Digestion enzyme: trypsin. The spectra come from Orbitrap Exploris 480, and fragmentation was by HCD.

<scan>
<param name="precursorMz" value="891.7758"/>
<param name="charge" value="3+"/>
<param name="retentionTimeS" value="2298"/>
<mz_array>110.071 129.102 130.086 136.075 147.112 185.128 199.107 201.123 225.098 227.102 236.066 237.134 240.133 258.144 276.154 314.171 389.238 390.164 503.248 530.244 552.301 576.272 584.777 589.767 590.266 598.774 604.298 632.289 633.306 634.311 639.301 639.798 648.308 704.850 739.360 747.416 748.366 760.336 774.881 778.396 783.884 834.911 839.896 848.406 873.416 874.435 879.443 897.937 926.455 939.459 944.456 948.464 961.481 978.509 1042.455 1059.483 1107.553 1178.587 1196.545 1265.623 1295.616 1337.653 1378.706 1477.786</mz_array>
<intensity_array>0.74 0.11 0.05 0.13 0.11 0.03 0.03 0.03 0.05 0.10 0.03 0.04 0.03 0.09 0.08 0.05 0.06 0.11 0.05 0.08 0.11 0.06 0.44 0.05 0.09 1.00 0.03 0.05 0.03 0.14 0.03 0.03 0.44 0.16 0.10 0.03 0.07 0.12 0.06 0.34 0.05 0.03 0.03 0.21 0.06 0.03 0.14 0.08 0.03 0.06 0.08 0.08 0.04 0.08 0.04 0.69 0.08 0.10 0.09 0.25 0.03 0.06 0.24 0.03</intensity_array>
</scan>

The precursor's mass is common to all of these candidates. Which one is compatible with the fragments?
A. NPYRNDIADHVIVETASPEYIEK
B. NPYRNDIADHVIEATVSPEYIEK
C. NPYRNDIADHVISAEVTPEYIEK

Option C.

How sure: firm
Fragment matches: immonium H = 110.071, y1-H2O = 129.102, y1-NH3 = 130.086, immonium Y = 136.075, y1 = 147.112, IA internal = 185.128, TP internal = 199.107, IS internal = 201.123, PE internal = 227.102, HV internal = 237.134, y2-H2O = 258.144, y2 = 276.154, y3 = 389.238, PEY internal = 390.164, PEYI internal = 503.248, b9^2 = 530.244, y4 = 552.301, b10-H2O^2 = 589.767, b10-NH3^2 = 590.266, b10^2 = 598.774, PEYIE internal = 632.289, b11-H2O^2 = 639.301, b11-NH3^2 = 639.798, b11^2 = 648.308, b12^2 = 704.850, b13-H2O^2 = 739.360, b13^2 = 748.366, b6 = 760.336, b14-H2O^2 = 774.881, y6 = 778.396, b14^2 = 783.884, b15-NH3^2 = 839.896, b15^2 = 848.406, b7 = 873.416, y7 = 879.443, b16^2 = 897.937, b17-H2O^2 = 939.459, b8 = 944.456, b17^2 = 948.464, y8-NH3 = 961.481, y8 = 978.509, b9-NH3 = 1042.455, b9 = 1059.483, y9 = 1107.553, y10 = 1178.587, b10 = 1196.545, y11 = 1265.623, b11 = 1295.616, y12 = 1378.706, y13 = 1477.786